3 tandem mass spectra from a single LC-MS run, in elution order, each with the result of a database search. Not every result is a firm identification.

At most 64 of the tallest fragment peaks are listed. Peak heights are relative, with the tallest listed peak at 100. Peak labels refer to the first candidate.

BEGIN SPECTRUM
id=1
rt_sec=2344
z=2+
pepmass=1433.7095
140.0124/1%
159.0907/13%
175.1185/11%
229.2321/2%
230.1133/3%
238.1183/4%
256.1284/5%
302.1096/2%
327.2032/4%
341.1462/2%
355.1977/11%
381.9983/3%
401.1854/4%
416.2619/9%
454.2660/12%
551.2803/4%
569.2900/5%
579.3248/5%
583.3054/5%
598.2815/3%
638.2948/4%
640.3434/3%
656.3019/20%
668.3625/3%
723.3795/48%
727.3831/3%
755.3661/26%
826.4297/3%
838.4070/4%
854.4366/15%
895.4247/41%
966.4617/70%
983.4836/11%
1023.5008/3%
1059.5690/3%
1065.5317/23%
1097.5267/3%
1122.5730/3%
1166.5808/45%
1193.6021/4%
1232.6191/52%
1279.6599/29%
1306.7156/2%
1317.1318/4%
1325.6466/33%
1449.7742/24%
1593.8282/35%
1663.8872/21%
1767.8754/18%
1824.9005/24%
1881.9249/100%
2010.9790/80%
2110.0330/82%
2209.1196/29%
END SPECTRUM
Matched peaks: -
Sequence: no confident match

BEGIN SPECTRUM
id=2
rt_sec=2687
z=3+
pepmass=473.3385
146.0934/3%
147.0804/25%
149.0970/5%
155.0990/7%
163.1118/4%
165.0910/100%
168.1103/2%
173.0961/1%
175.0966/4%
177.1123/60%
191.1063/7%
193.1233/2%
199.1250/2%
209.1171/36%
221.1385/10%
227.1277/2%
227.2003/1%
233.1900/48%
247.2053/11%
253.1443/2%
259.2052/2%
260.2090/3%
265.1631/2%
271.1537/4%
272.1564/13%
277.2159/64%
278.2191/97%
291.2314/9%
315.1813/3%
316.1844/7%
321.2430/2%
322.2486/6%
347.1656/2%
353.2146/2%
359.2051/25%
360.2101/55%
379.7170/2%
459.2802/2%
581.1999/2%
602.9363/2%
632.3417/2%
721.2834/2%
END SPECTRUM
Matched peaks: -
Sequence: unknown

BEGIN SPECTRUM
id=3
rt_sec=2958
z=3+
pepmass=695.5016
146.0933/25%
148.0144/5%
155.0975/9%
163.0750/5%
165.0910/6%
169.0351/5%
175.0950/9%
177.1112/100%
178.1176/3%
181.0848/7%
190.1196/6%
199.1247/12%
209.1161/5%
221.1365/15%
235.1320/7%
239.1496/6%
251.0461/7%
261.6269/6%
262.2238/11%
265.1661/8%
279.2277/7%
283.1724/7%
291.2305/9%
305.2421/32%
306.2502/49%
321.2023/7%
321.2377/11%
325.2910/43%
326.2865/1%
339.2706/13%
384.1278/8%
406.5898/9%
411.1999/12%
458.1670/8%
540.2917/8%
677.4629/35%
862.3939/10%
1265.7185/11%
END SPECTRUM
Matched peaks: -
Sequence: unidentified

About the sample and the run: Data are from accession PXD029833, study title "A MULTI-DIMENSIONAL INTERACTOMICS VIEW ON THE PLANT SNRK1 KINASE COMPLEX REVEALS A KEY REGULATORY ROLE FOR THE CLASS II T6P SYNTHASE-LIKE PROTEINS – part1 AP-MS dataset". Species of origin: Arabidopsis thaliana. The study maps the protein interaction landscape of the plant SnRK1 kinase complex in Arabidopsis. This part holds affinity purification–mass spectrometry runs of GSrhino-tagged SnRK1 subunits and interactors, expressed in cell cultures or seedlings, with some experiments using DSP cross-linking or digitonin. The protease here was trypsin.